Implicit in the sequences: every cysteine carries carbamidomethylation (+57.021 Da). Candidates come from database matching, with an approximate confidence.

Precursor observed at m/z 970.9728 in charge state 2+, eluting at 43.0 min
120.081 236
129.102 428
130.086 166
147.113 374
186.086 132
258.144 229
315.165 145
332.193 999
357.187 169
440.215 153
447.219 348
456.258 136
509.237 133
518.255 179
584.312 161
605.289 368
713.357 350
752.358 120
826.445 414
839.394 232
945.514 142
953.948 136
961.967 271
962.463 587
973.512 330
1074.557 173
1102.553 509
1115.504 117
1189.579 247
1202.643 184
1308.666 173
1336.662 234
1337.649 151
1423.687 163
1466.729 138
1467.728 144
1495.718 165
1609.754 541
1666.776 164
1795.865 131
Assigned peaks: 147.113 y1; 332.193 y3; 447.219 y4; 518.255 y5; 605.289 y6; 752.358 y7; 839.394 y8; 1115.504 y10; 357.187 b3; 456.258 b4; 584.312 b5; 713.357 b6; 826.445 b7; 973.512 b8; 1102.553 b9; 1189.579 b10; 1336.662 b11; 1423.687 b12; 1609.754 b14; 1666.776 b15; 129.102 y1-H2O; 130.086 y1-NH3; 258.144 y2-NH3; 315.165 y3-NH3; 945.514 a8; 1074.557 a9; 1308.666 a11; 961.967 prec-H2O++; 962.463 prec-NH3++; 186.086 internal GQ; 120.081 imm(F)
Matches:
  RAEVQELFESFSADGQK: high, 99%
Theoretical neutral mass: 1939.9276 Da
Precursor error: +1.8 ppm
Intensity explained: 87%
Cleavages seen: 14 of 16
Measured neutral mass: 1939.931 Da

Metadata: Recorded for this sample: run type: standard. Fragmentation type: HCD. These are synthetic peptides, not a digest.